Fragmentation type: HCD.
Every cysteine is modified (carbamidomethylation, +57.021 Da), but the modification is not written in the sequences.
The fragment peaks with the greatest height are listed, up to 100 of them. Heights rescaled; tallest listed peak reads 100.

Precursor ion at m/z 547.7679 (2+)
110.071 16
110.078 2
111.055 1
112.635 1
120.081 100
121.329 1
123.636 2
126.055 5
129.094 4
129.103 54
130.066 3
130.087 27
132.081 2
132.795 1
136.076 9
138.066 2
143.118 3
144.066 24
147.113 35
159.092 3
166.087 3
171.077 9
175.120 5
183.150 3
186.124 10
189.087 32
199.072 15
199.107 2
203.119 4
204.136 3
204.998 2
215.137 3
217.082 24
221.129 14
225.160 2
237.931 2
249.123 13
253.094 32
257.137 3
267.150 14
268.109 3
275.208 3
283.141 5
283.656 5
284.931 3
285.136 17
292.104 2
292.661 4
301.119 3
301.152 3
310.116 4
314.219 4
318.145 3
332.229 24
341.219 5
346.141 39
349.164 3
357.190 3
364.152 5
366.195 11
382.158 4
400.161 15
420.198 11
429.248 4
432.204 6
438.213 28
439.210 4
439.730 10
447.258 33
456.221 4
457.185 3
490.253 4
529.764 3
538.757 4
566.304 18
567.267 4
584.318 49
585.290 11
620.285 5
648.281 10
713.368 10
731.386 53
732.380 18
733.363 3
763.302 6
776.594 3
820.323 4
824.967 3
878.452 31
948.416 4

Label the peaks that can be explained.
{"y1": 147.113, "y2": 275.208, "y3": 332.229, "y4": 447.258, "y5": 584.318, "y5^2": 292.661, "y6": 731.386, "y6^2": 366.195, "y7": 878.452, "y7^2": 439.730, "y8^2": 490.253, "b2": 217.082, "b3": 364.152, "b5": 648.281, "b6": 763.302, "b6^2": 382.158, "b7": 820.323, "b8": 948.416, "y1-H2O": 129.103, "y1-NH3": 130.087, "y3-H2O": 314.219, "y4-H2O": 429.248, "b2-H2O": 199.072, "b3-H2O": 346.141, "a2": 189.087, "a5": 620.285, "precursor-H2O^2": 538.757, "internal GK": 186.124, "internal TF-CO": 221.129, "internal TF": 249.123, "internal HN(deam)": 253.094, "internal FH": 285.136, "internal N(deam)GK": 301.152, "internal HN(deam)G": 310.116, "internal FHN(deam)": 400.161, "internal FFH": 432.204, "internal HN(deam)GK": 438.213, "internal FHN(deam)G": 457.185, "imm H": 110.071, "imm F": 120.081}

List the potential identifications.
DTFFHN(deam)GKK (prob. 99%)

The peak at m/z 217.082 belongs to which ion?
The peak at m/z 217.082 is assigned to b2, which represents the first 2 residues (DT), charge 1+.

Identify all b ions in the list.
b2, b3, b5, b6, b7 and b8.

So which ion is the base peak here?
m/z 120.081 is due to imm F, that is, the immonium ion of phenylalanine.